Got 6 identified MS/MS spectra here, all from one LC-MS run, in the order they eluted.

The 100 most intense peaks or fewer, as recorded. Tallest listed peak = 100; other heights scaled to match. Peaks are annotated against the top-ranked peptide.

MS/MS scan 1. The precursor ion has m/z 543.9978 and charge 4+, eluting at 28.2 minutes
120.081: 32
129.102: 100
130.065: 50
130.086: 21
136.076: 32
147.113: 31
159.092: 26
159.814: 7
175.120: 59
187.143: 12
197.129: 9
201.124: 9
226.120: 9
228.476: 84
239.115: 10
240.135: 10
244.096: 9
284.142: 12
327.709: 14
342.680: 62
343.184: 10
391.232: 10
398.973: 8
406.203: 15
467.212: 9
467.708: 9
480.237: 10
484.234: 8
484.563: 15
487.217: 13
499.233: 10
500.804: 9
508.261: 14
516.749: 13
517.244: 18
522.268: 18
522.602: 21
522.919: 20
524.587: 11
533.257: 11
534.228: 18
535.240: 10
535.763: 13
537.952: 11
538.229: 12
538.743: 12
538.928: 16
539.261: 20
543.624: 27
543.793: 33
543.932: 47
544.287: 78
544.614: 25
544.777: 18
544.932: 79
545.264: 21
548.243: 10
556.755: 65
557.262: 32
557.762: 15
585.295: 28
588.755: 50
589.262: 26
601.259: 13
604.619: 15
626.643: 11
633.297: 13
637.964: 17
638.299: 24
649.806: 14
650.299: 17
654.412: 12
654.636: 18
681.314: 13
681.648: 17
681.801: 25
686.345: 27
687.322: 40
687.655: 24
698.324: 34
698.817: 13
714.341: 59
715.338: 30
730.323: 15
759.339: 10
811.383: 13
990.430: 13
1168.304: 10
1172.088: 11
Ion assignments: y1 +R 175.120 | y5++ 342.680 | y8++ +M[+15.9949]ED 538.229 | y9++ +T 588.755 | y10++ +W 681.801 | y11++ +P 730.323 | y11+++ 487.217 | b5 585.295 | b6 +E 714.341 | b7 +P 811.383 | b7++ 406.203 | b8++ +W 499.233 | y9-CH4SO++ 556.755 | y11-CH4SO++ 698.324 | b5-H2O++ 284.142 | a6 686.345 | immonium W 159.092 | y5++ isotope 343.184 | y9++ isotope 589.262 | b6 isotope 715.338
Assignment: LERGEEPWTM[+15.9949]EDERHSR, probability 90%

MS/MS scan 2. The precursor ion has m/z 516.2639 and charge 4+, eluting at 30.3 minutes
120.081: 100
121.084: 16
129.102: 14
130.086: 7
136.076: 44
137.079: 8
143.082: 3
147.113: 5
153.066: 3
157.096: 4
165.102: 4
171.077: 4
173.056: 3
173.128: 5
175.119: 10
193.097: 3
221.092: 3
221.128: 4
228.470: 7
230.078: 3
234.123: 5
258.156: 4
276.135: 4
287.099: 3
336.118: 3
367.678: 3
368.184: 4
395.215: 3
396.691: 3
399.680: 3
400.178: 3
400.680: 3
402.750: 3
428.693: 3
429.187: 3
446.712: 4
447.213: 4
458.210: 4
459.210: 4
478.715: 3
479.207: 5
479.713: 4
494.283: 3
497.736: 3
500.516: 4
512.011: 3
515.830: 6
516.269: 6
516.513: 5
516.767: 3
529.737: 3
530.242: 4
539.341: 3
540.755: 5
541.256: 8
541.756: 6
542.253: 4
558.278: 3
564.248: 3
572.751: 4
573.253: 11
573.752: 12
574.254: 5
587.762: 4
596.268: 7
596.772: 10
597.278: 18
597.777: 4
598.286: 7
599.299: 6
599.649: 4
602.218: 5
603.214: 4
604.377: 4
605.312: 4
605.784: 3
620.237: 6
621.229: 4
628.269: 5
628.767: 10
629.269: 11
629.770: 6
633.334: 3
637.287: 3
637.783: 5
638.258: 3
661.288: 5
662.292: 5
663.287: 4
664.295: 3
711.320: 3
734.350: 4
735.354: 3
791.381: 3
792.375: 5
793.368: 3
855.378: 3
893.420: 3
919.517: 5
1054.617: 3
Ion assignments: y1 +K 147.113 | y5 604.377 | y7++ +SL 402.750 | y8 +D 919.517 | y16+++ 605.312 | y1-H2O 129.102 | y1-NH3 130.086 | a2 221.092 | a3 336.118 | precursor-NH3++++ 512.011
Assignment: TM[+15.9949]DGRQTHTVDSLSRLTK, probability 90%

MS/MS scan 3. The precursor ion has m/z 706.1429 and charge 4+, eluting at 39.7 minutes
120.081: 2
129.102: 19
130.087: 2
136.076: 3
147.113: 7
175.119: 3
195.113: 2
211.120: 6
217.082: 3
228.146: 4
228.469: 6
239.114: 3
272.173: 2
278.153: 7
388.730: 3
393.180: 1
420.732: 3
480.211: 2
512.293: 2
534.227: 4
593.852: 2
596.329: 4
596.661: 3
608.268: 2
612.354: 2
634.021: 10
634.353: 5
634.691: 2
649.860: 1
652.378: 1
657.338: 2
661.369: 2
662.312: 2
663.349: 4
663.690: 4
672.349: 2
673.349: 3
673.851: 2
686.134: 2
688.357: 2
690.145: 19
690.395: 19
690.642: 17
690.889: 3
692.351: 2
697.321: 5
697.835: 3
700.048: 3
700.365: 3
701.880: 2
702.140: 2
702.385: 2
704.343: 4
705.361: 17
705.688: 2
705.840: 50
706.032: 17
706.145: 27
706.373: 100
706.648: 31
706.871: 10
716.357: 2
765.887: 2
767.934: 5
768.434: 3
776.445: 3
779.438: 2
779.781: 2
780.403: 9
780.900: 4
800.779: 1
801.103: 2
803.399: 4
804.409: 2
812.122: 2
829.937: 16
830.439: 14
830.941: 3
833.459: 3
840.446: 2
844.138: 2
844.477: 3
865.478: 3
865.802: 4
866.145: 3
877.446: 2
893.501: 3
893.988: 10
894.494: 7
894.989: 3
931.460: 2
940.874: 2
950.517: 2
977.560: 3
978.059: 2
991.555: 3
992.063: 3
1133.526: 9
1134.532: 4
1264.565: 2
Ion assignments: y1 +R 175.119 | y2 +P 272.173 | y7 840.446 | y7++ 420.732 | y22+++ 800.779 | y24+++ +PP 865.478 | b2 +AR 228.146 | b11++ 593.852 | b14++ +PHN 767.934 | b14+++ 512.293 | b17++ +PPG 893.501 | b19++ +PV 991.555 | b19+++ 661.369 | y7-CH4SO++ 388.730 | b2-NH3 211.120 | precursor-CH4SO++++ 690.145 | precursor-NH3++++ 701.880 | precursor++++ 706.145 | precursor-CH4SO++++ isotope 690.395 | precursor-CH4SO++++ 2nd isotope 690.642 | precursor-CH4SO++++ 3rd isotope 690.889 | b14++ isotope 768.434 | b19++ isotope 992.063
Assignment: ARPPPPSTLLRPHNPPGPVPM[+15.9949]APRPR, probability 90%

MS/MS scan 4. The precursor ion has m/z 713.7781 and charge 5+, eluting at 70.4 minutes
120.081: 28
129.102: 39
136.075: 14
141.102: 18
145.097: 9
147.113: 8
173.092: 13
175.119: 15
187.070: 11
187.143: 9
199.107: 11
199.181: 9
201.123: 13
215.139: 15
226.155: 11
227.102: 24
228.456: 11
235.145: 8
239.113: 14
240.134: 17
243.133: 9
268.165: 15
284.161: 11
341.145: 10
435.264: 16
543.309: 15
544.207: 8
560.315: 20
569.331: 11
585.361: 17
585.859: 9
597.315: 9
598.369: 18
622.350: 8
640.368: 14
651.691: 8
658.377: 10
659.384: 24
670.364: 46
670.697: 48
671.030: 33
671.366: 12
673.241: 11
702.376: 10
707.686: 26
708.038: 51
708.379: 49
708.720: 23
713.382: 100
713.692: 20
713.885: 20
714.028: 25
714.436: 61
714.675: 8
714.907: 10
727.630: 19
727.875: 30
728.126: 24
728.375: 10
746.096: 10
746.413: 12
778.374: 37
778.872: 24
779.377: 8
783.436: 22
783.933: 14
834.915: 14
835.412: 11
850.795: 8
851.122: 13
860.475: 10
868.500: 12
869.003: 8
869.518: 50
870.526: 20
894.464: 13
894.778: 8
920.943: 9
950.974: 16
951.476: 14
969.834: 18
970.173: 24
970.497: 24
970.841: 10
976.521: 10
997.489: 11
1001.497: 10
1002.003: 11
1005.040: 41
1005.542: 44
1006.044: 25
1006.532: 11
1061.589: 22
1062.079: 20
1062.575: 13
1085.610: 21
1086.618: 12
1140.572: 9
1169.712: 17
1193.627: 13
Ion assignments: y1 +R 175.119 | y5 560.315 | y6 +V 659.384 | y8 +PL 869.518 | y8++ 435.264 | y14++ 783.436 | y16++ +GI 868.500 | y17+++ +E 622.350 | y18++ +S 976.521 | y19++ +G 1005.040 | y19+++ 670.364 | y20++ +L 1061.589 | y24+++ 850.795 | y25+++ +M 894.464 | y27+++ +PE 969.834 | b2 +AT 173.092 | b7 658.377 | b3-H2O 268.165 | b6-H2O 569.331 | b7-H2O 640.368 | b10-H2O 997.489 | a2 145.097 | internal PEMGE 544.207 | y19+++ isotope 670.697 | y19+++ 2nd isotope 671.030 | y19+++ 3rd isotope 671.366 | y14++ isotope 783.933 | y24+++ isotope 851.122 | y16++ isotope 869.003 | y8 isotope 870.526 | y27+++ isotope 970.173 | y19++ isotope 1005.542 | y19++ 2nd isotope 1006.044
Assignment: ATLTSLAPEMGEELLGSEGIHSSKEKPLVAVNTR, probability 90%

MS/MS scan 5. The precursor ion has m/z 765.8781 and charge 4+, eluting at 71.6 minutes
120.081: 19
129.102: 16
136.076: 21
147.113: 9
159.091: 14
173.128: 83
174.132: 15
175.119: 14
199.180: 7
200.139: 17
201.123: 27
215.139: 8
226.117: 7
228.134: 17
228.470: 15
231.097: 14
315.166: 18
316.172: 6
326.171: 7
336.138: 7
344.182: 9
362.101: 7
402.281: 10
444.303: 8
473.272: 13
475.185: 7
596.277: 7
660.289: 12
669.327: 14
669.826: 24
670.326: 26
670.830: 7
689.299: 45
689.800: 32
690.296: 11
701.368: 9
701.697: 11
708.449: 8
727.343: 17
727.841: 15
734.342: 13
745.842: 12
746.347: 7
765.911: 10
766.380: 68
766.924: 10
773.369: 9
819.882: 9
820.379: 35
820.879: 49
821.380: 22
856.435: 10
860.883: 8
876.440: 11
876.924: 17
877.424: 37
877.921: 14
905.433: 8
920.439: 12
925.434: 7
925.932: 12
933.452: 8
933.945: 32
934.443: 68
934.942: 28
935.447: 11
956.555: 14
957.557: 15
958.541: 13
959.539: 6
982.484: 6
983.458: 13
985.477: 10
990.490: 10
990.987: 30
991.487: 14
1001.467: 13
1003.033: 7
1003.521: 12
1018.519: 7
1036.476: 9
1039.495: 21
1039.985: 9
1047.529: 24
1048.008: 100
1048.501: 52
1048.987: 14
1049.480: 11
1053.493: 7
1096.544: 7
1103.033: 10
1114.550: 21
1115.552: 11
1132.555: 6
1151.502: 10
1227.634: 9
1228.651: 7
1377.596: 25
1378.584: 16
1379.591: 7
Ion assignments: y1 +K 147.113 | y3 +VR 402.281 | y7 876.440 | y9 +GC 1036.476 | y10 +D 1151.502 | y12 +PE 1377.596 | y12++ 689.299 | y13++ +L 745.842 | y15++ +TE 860.883 | b9 1001.467 | b10 +L 1114.550 | b11 +L 1227.634 | y1-H2O 129.102 | y5-NH3++ 315.166 | b9-H2O 983.458 | b10-H2O 1096.544 | immonium Y 136.076 | y12++ isotope 689.800 | y12++ 2nd isotope 690.296 | y13++ isotope 746.347 | b10 isotope 1115.552
Assignment: EQSLHYGSVLLITELPEDGCTEEDVRK, probability 99%

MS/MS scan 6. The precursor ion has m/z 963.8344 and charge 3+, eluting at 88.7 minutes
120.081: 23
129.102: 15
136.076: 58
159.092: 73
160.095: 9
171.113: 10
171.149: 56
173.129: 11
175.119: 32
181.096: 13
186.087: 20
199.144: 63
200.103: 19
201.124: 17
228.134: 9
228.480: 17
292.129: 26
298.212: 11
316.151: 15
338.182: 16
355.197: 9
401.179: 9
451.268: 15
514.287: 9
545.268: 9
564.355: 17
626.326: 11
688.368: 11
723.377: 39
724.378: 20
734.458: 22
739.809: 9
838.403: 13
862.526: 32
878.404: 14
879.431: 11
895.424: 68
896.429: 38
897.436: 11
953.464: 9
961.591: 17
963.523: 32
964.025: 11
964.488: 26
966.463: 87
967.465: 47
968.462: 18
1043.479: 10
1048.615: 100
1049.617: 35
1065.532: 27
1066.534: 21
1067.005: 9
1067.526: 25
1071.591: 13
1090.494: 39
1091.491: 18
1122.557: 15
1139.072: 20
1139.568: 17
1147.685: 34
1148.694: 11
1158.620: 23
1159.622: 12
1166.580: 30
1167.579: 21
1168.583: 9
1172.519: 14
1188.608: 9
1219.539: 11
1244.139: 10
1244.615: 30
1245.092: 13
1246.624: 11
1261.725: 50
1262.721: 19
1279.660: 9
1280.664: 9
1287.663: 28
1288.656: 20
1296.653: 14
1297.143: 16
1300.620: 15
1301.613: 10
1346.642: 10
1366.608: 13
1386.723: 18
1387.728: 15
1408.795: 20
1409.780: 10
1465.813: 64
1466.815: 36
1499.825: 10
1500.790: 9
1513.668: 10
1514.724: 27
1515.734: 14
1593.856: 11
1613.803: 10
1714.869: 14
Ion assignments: y5 626.326 | y9 1043.479 | y10 +E 1172.519 | y11 +K 1300.620 | y14 +VTI 1613.803 | y15 +T 1714.869 | y20++ 1139.072 | y21++ +V 1188.608 | y23++ +TD 1296.653 | b2 +VV 199.144 | b3 +V 298.212 | b5 +TD 514.287 | y1-H2O 129.102 | y25-H2O++ 1386.723 | a2 171.149 | internal VTD 316.151 | immonium F 120.081 | y20++ isotope 1139.568 | y23++ isotope 1297.143 | y11 isotope 1301.613
Assignment: VVVTDVTSNFLTVTIKESNTDQGFFK, probability 99%
Apparently also in the isolation window: GLYQGFNVSVQGIIIYR, charge 2, m/z 964.02; its peaks: b2 171.113 | y1 175.119 | y2 338.182 | y3 451.268 | y6 734.458 | b8 879.431 | b9 966.463 | y9 1048.615 | b10 1065.532 | y10 1147.685 | y11 1261.725 | y12 1408.795 | y13 1465.813

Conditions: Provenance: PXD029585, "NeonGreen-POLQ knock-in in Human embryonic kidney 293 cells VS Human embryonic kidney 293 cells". Source species: Homo sapiens. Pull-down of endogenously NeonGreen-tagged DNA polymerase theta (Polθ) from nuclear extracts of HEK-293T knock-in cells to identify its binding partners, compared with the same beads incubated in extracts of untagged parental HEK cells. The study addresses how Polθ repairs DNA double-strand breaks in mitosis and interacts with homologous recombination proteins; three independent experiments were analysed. Recorded for this sample: strain: HEK-293T; material: nuclear extract; extract: mNeonGreen-Trap immunoprecipitation. Digestion protease: trypsin. Fragmentation was carried out by HCD, with Orbitrap Exploris 480 as the instrument.